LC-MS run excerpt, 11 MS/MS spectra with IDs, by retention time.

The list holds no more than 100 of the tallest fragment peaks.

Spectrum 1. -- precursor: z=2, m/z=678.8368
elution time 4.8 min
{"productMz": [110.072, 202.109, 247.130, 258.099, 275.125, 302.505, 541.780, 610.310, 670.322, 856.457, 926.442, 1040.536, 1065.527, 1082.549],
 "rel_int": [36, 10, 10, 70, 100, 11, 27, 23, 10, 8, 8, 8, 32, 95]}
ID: HHPEHFSGRPR
How sure: strong
Theoretical neutral mass: 1355.6595 Da | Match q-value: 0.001 | Taxon: Homo sapiens | Neutral mass: 1355.659 Da
Peak identities:
  110.072 Imm-H
  247.130 a2
  275.125 b2
  541.780 y9++
  610.310 y10++
  670.322 p-NH3++
  856.457 y7
  1065.527 y9-NH3
  1082.549 y9

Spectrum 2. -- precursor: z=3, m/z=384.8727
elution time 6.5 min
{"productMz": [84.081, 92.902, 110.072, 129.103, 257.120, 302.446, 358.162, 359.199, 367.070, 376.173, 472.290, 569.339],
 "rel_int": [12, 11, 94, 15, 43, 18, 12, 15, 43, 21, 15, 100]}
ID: HTHHAPLSPR
How sure: very strong
Theoretical neutral mass: 1151.5948 Da | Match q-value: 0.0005 | Taxon: Homo sapiens | Neutral mass: 1151.596 Da
Peak identities:
  110.072 Imm-H
  257.120 b4++
  358.162 b3-H2O
  359.199 y3
  376.173 b3
  472.290 y4
  569.339 y5

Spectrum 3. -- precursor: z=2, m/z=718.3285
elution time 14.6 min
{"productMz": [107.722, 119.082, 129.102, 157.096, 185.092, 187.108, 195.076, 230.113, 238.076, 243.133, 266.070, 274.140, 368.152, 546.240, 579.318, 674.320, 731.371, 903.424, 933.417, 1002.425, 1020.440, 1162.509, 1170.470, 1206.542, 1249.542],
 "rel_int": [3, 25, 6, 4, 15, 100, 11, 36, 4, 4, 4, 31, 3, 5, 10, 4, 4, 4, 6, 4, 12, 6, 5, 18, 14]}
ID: TQSSDGKAQMQSPA
How sure: strong
Theoretical neutral mass: 1434.6409 Da | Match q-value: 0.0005 | Taxon: Homo sapiens | Neutral mass: 1434.642 Da
Peak identities:
  157.096 internal SP-CO
  185.092 internal SP
  187.108 y2
  230.113 b2
  274.140 y3
  903.424 b9
  1162.509 b11
  1206.542 y12
  1249.542 b12

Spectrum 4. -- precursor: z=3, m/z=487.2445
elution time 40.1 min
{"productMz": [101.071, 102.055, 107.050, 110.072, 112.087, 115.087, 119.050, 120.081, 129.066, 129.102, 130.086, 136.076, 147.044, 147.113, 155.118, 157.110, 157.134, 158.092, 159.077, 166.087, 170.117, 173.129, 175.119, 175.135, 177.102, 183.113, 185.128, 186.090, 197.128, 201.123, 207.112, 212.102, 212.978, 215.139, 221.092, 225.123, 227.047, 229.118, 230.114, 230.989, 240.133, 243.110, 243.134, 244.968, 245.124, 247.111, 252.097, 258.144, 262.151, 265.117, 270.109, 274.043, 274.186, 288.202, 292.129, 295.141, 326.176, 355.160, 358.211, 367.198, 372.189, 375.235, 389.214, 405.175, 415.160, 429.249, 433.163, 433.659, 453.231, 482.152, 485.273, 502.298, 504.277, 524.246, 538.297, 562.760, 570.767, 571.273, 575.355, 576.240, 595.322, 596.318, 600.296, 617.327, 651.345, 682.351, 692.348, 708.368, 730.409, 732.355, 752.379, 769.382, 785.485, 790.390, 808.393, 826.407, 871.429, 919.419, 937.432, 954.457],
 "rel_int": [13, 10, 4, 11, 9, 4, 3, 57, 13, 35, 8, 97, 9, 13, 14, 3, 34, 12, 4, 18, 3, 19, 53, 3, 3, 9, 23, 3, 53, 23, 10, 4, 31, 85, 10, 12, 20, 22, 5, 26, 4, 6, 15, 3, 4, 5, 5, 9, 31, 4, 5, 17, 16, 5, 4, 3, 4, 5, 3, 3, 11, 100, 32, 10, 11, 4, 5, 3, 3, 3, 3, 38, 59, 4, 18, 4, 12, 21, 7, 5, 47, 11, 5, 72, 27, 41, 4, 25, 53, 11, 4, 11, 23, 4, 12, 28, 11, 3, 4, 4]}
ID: IAYGTQGSSGYSLR
How sure: very strong
Theoretical neutral mass: 1458.7103 Da | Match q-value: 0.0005 | Taxon: Homo sapiens | Neutral mass: 1458.712 Da
Peak identities:
  101.071 Imm-Q
  112.087 Imm-R-NH3
  136.076 Imm-Y
  157.134 a2
  158.092 y1-NH3
  175.119 y1
  185.128 b2
  288.202 y2
  292.129 internal AYG
  358.211 y3-NH3
  375.235 y3
  538.297 y4
  595.322 y5
  682.351 y6
  769.382 y7
  808.393 y8-H2O
  826.407 y8
  937.432 y9-NH3
  954.457 y9

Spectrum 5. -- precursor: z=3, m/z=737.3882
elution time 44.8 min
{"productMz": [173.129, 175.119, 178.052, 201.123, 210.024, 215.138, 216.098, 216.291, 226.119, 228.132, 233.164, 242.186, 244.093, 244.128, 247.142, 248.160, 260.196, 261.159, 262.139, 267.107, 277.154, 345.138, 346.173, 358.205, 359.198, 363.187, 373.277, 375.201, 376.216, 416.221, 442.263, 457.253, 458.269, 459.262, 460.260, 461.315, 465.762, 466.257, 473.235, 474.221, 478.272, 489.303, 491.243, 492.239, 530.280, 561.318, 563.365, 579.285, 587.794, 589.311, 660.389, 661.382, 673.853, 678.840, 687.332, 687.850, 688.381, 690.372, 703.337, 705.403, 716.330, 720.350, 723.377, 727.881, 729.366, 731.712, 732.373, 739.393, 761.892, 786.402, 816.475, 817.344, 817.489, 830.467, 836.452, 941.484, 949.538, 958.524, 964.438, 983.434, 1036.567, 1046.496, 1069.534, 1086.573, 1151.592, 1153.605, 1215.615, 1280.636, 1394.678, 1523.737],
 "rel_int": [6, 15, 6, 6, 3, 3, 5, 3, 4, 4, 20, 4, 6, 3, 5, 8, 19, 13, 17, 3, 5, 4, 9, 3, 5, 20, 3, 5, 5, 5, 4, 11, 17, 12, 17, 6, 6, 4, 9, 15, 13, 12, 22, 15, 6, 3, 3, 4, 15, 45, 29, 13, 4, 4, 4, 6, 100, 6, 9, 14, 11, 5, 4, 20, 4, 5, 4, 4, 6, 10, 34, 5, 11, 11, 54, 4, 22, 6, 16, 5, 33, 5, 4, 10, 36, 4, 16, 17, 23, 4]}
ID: RTTVMVKNEDSLVFVQTDK
How sure: very strong
Theoretical neutral mass: 2209.1413 Da | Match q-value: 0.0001 | Taxon: Homo sapiens | Neutral mass: 2209.143 Da
Peak identities:
  173.129 internal TV-CO
  201.123 internal TV
  216.098 internal NE-CO
  228.132 internal VQ
  244.093 internal NE
  244.128 y2-H2O
  247.142 internal VF
  262.139 y2
  345.138 internal QTD
  359.198 b3
  363.187 y3
  375.201 internal FVQ
  457.253 b8-NH3++
  458.269 b4
  465.762 b8++
  473.235 y4-H2O
  474.221 y4-NH3
  491.243 y4
  530.280 b9++
  561.318 a5
  579.285 b10-NH3++
  587.794 b10++
  589.311 b5
  660.389 a6
  678.840 b12-H2O++
  687.850 b12++
  688.381 b6
  720.350 y6-NH3
  731.712 p-NH3+++
  761.892 y13++
  816.475 b7
  836.452 y7
  949.538 y8
  1036.567 y9
  1151.592 y10
  1280.636 y11
  1394.678 y12

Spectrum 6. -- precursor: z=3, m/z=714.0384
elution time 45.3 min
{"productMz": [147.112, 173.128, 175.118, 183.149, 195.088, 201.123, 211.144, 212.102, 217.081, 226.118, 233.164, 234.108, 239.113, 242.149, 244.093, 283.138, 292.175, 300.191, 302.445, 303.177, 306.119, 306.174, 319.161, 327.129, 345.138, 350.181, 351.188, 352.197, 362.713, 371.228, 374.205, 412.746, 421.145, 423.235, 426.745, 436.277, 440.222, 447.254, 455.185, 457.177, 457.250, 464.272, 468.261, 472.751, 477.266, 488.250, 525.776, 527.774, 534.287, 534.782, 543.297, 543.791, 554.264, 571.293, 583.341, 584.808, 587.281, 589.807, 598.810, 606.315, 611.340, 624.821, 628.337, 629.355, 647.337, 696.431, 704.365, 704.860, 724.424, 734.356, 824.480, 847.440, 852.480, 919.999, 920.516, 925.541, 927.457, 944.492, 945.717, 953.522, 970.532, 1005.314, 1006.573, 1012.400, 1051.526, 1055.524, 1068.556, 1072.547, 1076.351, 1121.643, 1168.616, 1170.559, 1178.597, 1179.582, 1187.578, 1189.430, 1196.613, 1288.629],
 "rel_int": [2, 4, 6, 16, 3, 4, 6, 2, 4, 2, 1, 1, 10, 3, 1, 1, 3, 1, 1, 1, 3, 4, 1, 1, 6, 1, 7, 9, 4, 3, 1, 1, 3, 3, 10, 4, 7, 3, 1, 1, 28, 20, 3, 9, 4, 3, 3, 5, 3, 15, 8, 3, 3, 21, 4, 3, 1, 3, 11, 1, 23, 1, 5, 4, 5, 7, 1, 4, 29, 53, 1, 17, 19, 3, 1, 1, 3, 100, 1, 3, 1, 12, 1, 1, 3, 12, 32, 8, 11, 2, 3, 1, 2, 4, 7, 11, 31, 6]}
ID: RGHLFLQTDQPIYNPGQR
How sure: very strong
Theoretical neutral mass: 2139.0974 Da | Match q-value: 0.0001 | Neutral mass: 2139.093 Da
Peak identities:
  175.118 y1
  183.149 internal PI-CO
  195.088 internal GH
  211.144 internal PI
  212.102 internal NP
  217.081 internal TD
  226.118 internal QP
  242.149 internal LQ
  244.093 internal DQ
  283.138 internal PGQ
  303.177 y2
  306.174 b5++
  327.129 internal QTD-H2O
  345.138 internal QTD
  351.188 b3
  362.713 b6++
  374.205 internal PIY
  426.745 b7++
  436.277 a4
  440.222 y4-NH3
  457.250 y4
  464.272 b4
  468.261 b8-H2O++
  472.751 y8++
  477.266 b8++
  488.250 internal PIYN
  525.776 b9-H2O++
  534.782 b9++
  554.264 y5-NH3
  571.293 y5
  583.341 a5
  589.807 b10-H2O++
  598.810 b10++
  611.340 b5
  647.337 b11++
  696.431 a6
  724.424 b6
  734.356 y6
  847.440 y7
  852.480 b7
  925.541 a8
  944.492 y8
  953.522 b8
  1051.526 b9-NH3
  1055.524 y9-NH3
  1068.556 b9
  1072.547 y9
  1168.616 a10
  1170.559 y10-NH3
  1178.597 b10-H2O
  1179.582 b10-NH3
  1187.578 y10
  1196.613 b10
  1288.629 y11

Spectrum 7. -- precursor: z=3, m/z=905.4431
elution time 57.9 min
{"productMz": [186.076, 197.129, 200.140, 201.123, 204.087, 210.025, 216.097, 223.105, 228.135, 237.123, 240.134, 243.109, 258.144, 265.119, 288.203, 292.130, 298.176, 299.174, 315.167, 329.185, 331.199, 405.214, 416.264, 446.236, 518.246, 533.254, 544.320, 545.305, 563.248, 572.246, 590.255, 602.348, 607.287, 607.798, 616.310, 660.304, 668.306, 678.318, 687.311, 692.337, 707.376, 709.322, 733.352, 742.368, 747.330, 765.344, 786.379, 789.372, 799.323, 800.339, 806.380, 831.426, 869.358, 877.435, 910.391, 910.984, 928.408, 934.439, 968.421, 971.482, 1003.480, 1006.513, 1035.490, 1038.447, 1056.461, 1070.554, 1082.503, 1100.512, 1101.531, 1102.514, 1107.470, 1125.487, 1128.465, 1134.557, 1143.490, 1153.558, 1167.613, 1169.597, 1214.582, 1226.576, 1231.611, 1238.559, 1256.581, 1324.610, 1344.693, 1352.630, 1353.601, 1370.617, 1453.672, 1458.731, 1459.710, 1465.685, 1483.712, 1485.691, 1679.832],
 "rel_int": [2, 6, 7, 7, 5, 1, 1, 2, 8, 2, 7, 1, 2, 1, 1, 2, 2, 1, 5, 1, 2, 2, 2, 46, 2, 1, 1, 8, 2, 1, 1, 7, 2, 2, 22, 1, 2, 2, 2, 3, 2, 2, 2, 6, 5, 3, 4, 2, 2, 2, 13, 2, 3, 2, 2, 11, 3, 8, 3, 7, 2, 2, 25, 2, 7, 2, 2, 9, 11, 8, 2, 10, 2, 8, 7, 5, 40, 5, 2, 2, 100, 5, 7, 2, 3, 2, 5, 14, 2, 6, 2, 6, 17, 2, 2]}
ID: EKFSDASYQSINIPVTQNM(ox)VPSSR
How sure: very strong
Theoretical neutral mass: 2713.3017 Da | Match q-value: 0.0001 | Taxon: Homo sapiens | Neutral mass: 2713.307 Da
Peak identities:
  197.129 internal PV
  200.140 internal IN-CO
  201.123 internal SI
  216.097 internal QS
  228.135 internal IN
  240.134 b2-H2O
  243.109 internal QN
  258.144 b2
  292.130 internal YQ
  298.176 internal PVT
  315.167 internal SIN
  405.214 b3
  446.236 y4
  518.246 y9++
  545.305 y5
  563.248 b10-H2O++
  572.246 b10++
  590.255 b5-NH3
  607.798 y11-NH3++
  616.310 y11++
  660.304 b6-H2O
  678.318 b6
  687.311 internal PVTQNM(ox)
  692.337 y6
  733.352 b13-H2O++
  742.368 b13++
  747.330 b7-H2O
  765.344 b7
  806.380 y7
  831.426 b15-H2O++
  910.391 b8-H2O
  928.408 b8
  934.439 y8
  1003.480 b18-NH3++
  1035.490 y9
  1038.447 b9-H2O
  1056.461 b9
  1070.554 y10-CH4SO
  1125.487 b10-H2O
  1134.557 y10
  1143.490 b10
  1167.613 y11-CH4SO
  1214.582 y11-NH3
  1231.611 y11
  1238.559 b11-H2O
  1256.581 b11
  1344.693 y12
  1352.630 b12-H2O
  1353.601 b12-NH3
  1370.617 b12
  1458.731 y13
  1465.685 b13-H2O
  1483.712 b13
  1679.832 b15

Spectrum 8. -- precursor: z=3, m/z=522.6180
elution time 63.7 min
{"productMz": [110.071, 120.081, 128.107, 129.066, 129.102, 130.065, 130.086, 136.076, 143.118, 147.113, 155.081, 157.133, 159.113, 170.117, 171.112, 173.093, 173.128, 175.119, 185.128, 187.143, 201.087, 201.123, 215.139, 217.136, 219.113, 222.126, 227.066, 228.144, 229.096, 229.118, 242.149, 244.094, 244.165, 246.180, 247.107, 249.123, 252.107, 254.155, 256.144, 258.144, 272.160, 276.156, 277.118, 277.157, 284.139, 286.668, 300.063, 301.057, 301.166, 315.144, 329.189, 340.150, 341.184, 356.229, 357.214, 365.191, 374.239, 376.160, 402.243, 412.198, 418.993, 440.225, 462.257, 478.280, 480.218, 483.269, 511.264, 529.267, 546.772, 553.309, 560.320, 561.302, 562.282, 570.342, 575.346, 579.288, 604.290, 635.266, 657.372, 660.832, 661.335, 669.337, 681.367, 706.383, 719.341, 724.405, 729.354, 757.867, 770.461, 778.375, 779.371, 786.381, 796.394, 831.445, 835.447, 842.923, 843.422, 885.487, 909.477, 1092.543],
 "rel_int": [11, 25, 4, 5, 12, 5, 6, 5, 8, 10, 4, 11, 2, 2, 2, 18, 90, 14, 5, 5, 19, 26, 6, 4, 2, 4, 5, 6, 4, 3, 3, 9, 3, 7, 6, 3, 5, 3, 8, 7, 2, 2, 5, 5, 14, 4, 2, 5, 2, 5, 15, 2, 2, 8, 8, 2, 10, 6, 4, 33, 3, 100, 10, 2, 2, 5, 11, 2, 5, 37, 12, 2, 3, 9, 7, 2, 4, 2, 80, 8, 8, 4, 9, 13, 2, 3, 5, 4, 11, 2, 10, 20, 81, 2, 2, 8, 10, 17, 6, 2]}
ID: RAPDLQDLPWQVK
How sure: very strong
Theoretical neutral mass: 1564.8362 Da | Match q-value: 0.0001 | Taxon: Homo sapiens | Neutral mass: 1564.832 Da
Peak identities:
  129.102 y1-H2O
  130.086 y1-NH3
  147.113 y1
  201.123 internal DL-CO
  228.144 b2
  229.118 internal DL
  242.149 internal LQ
  244.094 internal QD
  246.180 y2
  256.144 internal PW-CO
  277.157 b5++
  284.139 internal PW
  315.144 internal WQ
  329.189 y5++
  341.184 b6++
  356.229 y3-H2O
  357.214 y3-NH3
  374.239 y3
  412.198 internal PWQ
  440.225 b4
  511.264 internal PWQV
  553.309 b5
  560.320 y4
  657.372 y5
  660.832 b11++
  661.335 y11-NH3++
  681.367 b6
  770.461 y6
  778.375 b7-H2O
  779.371 b7-NH3
  796.394 b7
  885.487 y7
  909.477 b8

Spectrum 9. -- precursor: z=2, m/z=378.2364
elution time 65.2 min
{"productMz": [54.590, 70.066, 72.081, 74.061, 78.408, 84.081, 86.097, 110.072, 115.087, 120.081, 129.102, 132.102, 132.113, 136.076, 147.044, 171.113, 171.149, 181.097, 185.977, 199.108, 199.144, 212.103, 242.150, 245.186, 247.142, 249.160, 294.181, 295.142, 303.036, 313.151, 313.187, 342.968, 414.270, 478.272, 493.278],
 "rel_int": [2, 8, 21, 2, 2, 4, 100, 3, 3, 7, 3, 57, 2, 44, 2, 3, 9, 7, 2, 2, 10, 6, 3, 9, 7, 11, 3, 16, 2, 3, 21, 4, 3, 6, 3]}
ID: VVNPTLL
How sure: strong
Theoretical neutral mass: 754.4589 Da | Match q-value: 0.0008 | Taxon: Homo sapiens | Neutral mass: 754.458 Da
Peak identities:
  70.066 Imm-P
  72.081 Imm-V
  74.061 Imm-T
  86.097 Imm-L/I
  132.102 y1
  171.113 internal PT-CO
  171.149 a2
  181.097 internal PT-H2O
  199.108 internal PT
  199.144 b2
  212.103 internal NP
  245.186 y2
  295.142 internal NPT-H2O
  313.151 internal NPT
  313.187 b3
  493.278 b5-H2O

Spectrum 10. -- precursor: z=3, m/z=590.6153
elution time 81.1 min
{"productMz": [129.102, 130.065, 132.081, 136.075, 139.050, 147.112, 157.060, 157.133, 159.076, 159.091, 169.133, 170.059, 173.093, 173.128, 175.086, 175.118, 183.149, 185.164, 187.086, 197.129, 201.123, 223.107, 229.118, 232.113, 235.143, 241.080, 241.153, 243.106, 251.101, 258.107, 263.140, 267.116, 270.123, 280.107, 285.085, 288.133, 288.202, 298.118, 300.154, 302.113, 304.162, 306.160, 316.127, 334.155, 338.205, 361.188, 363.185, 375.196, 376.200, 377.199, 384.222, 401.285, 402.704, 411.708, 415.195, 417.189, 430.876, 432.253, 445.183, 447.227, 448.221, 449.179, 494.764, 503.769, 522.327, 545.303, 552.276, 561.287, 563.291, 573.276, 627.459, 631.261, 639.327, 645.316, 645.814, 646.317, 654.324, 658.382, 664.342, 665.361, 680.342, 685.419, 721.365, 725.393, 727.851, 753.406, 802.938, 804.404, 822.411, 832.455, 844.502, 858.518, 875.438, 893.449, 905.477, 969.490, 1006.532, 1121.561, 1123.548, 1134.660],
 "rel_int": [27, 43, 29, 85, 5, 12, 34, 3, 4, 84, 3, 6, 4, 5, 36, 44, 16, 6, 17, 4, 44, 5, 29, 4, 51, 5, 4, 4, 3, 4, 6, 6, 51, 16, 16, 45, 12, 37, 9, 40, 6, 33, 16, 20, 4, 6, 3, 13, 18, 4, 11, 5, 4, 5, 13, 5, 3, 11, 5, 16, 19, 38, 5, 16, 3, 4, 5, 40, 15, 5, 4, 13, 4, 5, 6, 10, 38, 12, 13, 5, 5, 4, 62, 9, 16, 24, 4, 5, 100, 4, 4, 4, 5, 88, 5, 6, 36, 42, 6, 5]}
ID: EWFWDLATGTMKER
How sure: very strong
Theoretical neutral mass: 1768.8243 Da | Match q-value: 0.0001 | Taxon: Homo sapiens | Neutral mass: 1768.824 Da
Peak identities:
  159.076 internal TG
  159.091 Imm-W
  173.093 internal AT
  175.118 y1
  201.123 internal DL-CO
  229.118 internal DL
  288.133 a2
  298.118 b2-H2O
  300.154 internal DLA
  302.113 internal WD
  304.162 y2
  306.160 internal WF-CO
  316.127 b2
  334.155 internal WF
  361.188 y6++
  402.704 y7-H2O++
  411.708 y7++
  415.195 internal WDL
  432.253 y3
  445.183 b3-H2O
  447.227 y8++
  449.179 internal FWD
  494.764 y9-H2O++
  503.769 y9++
  552.276 y10-H2O++
  561.287 y10++
  563.291 y4
  631.261 b4-H2O
  645.316 y11-H2O++
  645.814 y11-NH3++
  654.324 y11++
  664.342 y5
  721.365 y6
  727.851 y12++
  804.404 y7-H2O
  822.411 y7
  875.438 y8-H2O
  893.449 y8
  1006.532 y9
  1121.561 y10

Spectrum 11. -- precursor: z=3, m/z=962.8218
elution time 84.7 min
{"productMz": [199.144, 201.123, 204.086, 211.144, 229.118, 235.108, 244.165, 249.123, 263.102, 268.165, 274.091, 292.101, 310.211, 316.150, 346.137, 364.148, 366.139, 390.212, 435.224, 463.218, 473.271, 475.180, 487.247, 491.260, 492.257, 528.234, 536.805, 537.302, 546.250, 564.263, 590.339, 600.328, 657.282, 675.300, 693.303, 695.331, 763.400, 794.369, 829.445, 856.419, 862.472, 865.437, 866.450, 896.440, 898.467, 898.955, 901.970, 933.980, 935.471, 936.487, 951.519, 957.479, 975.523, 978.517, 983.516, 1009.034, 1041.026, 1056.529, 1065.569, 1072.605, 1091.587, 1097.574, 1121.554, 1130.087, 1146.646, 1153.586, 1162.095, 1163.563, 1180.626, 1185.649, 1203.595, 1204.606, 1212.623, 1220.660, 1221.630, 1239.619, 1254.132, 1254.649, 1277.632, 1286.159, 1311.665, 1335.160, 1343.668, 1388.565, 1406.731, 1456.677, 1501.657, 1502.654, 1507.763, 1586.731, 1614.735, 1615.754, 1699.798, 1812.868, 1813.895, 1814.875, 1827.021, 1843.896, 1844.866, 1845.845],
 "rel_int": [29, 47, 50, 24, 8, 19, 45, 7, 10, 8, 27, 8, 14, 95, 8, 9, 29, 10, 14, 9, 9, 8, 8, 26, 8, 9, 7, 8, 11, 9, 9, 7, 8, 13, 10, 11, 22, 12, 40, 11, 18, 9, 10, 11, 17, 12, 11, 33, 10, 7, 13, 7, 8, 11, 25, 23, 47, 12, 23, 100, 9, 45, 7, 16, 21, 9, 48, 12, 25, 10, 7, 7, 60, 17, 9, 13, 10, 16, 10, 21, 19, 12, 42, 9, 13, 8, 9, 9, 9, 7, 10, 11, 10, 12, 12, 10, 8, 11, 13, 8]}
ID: SLDFTELDVAAEKIDRFM(ox)QAVTGWK
How sure: strong
Theoretical neutral mass: 2885.4269 Da | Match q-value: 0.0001 | Taxon: Homo sapiens | Neutral mass: 2885.444 Da
Peak identities:
  201.123 b2
  316.150 b3
  346.137 internal DFT-H2O
  364.148 internal DFT
  390.212 y3
  435.224 a4
  463.218 b4
  491.260 y4
  546.250 b5-H2O
  564.263 b5
  590.339 y5
  675.300 b6-H2O
  693.303 b6
  898.467 y15++
  933.980 y16++
  951.519 y17-CH4SO++
  983.516 y17++
  1009.034 y18-CH4SO++
  1041.026 y18++
  1065.569 y19-CH4SO++
  1097.574 y19++
  1130.087 y20-CH4SO++
  1153.586 y20-NH3++
  1162.095 y20++
  1203.595 y21-H2O++
  1212.623 y21++
  1221.630 y10-H2O
  1239.619 y10
  1277.632 b23++
  1286.159 y22++
  1311.665 y23-CH4SO++
  1335.160 y23-NH3++
  1343.668 y23++

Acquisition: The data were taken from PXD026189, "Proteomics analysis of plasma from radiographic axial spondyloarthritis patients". The sample is from Homo sapiens. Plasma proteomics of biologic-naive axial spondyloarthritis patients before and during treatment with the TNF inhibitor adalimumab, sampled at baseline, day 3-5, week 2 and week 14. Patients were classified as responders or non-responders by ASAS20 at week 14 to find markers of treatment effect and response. The sample: material: depleted plasma; treatment: adalimumab; clinical group: axial spondyloarthritis, responder. The protein sample was treated with trypsin for digestion. Which instrument? Q Exactive HF.